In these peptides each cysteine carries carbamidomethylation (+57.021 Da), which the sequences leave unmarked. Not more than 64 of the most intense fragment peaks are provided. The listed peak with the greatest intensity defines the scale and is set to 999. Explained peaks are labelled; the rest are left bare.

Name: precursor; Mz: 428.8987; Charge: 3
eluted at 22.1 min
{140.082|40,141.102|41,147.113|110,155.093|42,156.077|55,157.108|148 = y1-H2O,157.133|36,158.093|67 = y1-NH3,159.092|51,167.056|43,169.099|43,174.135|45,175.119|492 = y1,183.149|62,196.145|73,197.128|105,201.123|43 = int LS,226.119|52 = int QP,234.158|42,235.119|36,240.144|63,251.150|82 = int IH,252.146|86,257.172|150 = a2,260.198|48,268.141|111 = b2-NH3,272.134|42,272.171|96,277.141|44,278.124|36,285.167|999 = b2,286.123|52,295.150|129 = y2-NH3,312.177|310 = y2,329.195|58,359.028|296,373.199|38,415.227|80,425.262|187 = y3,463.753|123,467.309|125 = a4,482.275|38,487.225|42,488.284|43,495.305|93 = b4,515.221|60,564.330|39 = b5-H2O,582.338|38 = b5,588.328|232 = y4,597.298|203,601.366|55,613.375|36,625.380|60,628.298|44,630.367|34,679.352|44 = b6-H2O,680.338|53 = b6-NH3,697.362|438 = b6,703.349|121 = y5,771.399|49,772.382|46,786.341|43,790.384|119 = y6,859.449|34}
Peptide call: RQPLSDYIHR, 0.99
PTMs: none | Formula: C56H89N19O16 | Calculated monoisotopic mass: 1283.6735 Da | Backbone bonds with an ion: 7 of 9 | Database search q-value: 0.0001 | Protein match: Glutamate dehydrogenase (MMYC01_205744, A0A175W1X3) | Organism: Madurella mycetomatis | Observed mass: 1283.674 Da

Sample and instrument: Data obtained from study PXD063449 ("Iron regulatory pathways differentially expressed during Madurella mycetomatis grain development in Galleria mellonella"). Sample organism: Madurella mycetomatis. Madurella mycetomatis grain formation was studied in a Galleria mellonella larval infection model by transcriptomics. The sample: strain: MM55; material: mycelia; treatment: iron limitation; time: 7 days; medium: iron-deplete yeast nitrogen base with glucose and glutamine, pH 6.5; extract: SDS lysate, FASP tryptic digest. Digestion was done with trypsin. Recorded with HCD fragmentation (instrument: Q Exactive).